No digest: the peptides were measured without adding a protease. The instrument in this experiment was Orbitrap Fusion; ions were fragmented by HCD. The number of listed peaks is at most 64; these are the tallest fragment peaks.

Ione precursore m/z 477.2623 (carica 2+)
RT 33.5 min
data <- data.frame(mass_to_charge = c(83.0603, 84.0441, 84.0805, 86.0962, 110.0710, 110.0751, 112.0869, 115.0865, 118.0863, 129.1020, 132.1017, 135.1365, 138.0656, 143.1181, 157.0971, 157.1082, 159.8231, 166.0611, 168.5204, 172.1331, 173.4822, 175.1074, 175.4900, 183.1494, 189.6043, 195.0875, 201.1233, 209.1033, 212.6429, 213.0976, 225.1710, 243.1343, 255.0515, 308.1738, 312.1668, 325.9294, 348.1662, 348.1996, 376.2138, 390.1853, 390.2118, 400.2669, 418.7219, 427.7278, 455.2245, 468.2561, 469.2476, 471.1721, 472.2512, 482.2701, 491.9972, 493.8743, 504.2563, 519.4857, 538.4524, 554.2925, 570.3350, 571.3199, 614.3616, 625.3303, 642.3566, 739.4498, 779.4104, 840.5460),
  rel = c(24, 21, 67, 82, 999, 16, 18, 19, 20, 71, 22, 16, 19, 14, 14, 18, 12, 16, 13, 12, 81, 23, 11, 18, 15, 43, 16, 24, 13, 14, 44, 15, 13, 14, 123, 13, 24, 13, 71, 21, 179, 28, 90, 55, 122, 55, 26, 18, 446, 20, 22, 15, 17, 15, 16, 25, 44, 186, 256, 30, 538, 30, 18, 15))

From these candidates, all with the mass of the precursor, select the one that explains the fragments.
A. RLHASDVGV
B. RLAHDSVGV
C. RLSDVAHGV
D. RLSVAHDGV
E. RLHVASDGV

C
Count of matched b and y ions: 5 for A, 5 for B, 10 for C, 5 for D and 5 for E.

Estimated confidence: 99%
Assigned peaks: 118.0863 [y1], 175.1074 [y2], 312.1668 [y3], 482.2701 [y5], 472.2512 [b4], 571.3199 [b5], 642.3566 [b6], 779.4104 [b7], 390.2118 [b7^2+], 418.7219 [b8^2+], 157.0971 [y2-H2O], 455.2245 [b4-NH3], 554.2925 [b5-NH3], 625.3303 [b6-NH3], 614.3616 [a6], 468.2561 [p-H2O^2+], 195.0875 [int HG], 201.1233 [int LS], 209.1033 [int AH], 308.1738 [int VAH], 86.0962 [imm L/I], 110.0710 [imm H], 112.0869 [imm R-NH3]